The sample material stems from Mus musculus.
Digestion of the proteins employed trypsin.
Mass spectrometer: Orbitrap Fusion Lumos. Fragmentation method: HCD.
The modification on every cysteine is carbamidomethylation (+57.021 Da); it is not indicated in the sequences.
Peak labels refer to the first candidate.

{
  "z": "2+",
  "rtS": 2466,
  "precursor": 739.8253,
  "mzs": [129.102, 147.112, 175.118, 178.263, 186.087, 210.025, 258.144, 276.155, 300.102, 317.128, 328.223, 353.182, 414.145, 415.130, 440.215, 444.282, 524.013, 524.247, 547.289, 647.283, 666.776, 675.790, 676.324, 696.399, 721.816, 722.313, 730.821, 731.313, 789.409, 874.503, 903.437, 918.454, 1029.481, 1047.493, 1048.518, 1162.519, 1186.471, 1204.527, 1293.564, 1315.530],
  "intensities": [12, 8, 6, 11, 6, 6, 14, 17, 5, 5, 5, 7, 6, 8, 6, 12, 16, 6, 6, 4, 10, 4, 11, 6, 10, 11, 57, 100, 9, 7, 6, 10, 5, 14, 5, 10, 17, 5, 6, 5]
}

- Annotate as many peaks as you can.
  [(147.112, "y1"), (276.155, "y2"), (547.289, "y4"), (676.324, "y5"), (789.409, "y6"), (918.454, "y7"), (1047.493, "y8"), (524.247, "y8++"), (1162.519, "y9"), (1293.564, "y10"), (647.283, "y10++"), (675.790, "y11++"), (186.087, "b2"), (317.128, "b3"), (666.776, "b11++"), (129.102, "y1-H2O"), (258.144, "y2-H2O"), (1029.481, "y8-H2O"), (300.102, "b3-NH3"), (414.145, "b4-H2O"), (415.130, "b4-NH3"), (1186.471, "b10-NH3"), (730.821, "precursor-H2O++"), (731.313, "precursor-NH3++")]

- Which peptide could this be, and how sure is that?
  QGMDEELERDEK
Probability: 0.99

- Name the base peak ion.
  That peak, m/z 731.313, is precursor-NH3++: the whole peptide after loss of ammonia.

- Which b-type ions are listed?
  b2, b3 and b11.

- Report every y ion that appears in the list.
  y1, y2, y4, y5, y6, y7, y8, y9, y10 and y11.

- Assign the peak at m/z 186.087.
  The ion b2 accounts for m/z 186.087: the first 2 residues (QG), charge 1+.